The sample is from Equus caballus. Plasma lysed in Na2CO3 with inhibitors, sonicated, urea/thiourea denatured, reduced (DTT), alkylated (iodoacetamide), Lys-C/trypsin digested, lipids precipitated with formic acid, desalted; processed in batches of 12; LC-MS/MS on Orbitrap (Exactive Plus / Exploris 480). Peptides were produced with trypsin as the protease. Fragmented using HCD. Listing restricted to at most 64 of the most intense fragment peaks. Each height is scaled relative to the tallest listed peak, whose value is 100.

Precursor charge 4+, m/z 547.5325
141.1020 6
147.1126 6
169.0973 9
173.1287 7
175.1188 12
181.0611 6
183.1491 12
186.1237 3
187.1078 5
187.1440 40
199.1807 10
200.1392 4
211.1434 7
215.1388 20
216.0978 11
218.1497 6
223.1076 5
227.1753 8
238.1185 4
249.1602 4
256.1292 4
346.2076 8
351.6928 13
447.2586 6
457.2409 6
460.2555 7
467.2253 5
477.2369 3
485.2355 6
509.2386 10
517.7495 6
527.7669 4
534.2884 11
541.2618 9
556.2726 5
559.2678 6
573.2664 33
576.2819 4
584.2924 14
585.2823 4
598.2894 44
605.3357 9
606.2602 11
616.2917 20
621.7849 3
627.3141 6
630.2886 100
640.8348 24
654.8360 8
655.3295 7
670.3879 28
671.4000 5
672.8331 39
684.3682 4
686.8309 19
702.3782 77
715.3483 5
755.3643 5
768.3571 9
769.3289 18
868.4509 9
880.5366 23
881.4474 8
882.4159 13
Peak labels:
mz,ion
147.1126,y1
218.1497,y2
346.2076,y4
447.2586,y5
534.2884,y6
702.3782,y8
351.6928,y8^2+
509.2386,b9^2+
573.2664,b10^2+
630.2886,b11^2+
686.8309,b12^2+
200.1392,y2-H2O
684.3682,y8-H2O
238.1185,internal-PAS-H2O
256.1292,internal-PAS
485.2355,internal-PASTGA
Matches:
1. M(ox)WRDGRGAAQNIIPASTGAAK | 98%
Mods: oxidation on M1 | Molecular formula: C92H151N31O29S | Monoisotopic mass: 2186.1015 Da | Precursor error: -0.3 ppm | Explained intensity: 37% | Bonds covered: 10 of 20 | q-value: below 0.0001